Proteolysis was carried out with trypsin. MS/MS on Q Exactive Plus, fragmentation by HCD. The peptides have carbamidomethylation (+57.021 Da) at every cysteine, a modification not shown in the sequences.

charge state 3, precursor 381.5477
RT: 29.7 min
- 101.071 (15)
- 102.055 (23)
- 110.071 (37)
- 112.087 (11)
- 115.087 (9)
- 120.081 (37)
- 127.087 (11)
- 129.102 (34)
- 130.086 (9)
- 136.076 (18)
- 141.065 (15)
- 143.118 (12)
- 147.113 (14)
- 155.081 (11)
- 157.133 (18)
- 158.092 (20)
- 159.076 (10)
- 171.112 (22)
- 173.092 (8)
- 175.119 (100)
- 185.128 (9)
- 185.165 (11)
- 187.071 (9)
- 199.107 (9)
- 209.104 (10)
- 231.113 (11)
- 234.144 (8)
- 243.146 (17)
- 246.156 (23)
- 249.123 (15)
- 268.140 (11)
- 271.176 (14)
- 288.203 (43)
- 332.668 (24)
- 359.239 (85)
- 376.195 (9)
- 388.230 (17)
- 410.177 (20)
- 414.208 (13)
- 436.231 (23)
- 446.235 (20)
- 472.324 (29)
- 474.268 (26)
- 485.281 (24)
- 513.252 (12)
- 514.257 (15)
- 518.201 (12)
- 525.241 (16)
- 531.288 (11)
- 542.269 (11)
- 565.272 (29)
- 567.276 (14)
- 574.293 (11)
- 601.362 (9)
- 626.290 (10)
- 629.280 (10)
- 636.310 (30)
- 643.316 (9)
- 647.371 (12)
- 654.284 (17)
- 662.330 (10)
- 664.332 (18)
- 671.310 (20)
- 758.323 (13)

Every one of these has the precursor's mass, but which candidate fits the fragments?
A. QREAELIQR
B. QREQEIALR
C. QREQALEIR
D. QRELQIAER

QREQEIALR, candidate B. b and y ion matches: 2 for A, 8 for B, 5 for C and 2 for D.

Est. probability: 0.99
Explained peaks: a1+ at 101.071; imm. E at 102.055; imm. R-NH3 at 112.087; y1-NH3+ at 158.092; y1+ at 175.119; b2-NH3+ at 268.140; y2-NH3+ at 271.176; y2+ at 288.203; y3+ at 359.239; b3+ at 414.208; y4+ at 472.324; b4-NH3+ at 525.241; b4+ at 542.269; y5+ at 601.362; a5+ at 643.316; b5-NH3+ at 654.284; b5+ at 671.310